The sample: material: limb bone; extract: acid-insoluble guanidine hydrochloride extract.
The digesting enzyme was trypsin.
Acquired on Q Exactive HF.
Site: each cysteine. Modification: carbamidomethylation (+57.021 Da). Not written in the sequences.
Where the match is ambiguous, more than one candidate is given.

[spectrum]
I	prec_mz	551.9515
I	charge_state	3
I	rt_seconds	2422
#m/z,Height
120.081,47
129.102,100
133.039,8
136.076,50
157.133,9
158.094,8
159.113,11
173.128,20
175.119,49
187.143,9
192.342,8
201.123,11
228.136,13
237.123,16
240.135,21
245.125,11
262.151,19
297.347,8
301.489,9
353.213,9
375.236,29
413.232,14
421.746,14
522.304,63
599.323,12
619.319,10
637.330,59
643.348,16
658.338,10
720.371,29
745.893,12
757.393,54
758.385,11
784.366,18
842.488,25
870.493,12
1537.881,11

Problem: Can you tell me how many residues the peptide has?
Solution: A total of 14 residues.

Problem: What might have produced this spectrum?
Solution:
#1 VQRTGTNLM(ox)DFLSR [0.99]

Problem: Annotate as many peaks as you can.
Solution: [(522.304, "y4"), (637.330, "y5"), (757.393, "b7"), (175.119, "y1"), (120.081, "imm F"), (720.371, "y6-CH4SO"), (375.236, "y3"), (173.128, "internal-LS-CO"), (262.151, "y2"), (784.366, "y6"), (643.348, "b6"), (228.136, "b2"), (245.125, "y2-NH3"), (201.123, "internal-LS"), (619.319, "y5-H2O"), (158.094, "y1-NH3")]

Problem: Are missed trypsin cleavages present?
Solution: Total missed: 1 (after R3).

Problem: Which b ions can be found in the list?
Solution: b2, b6 and b7.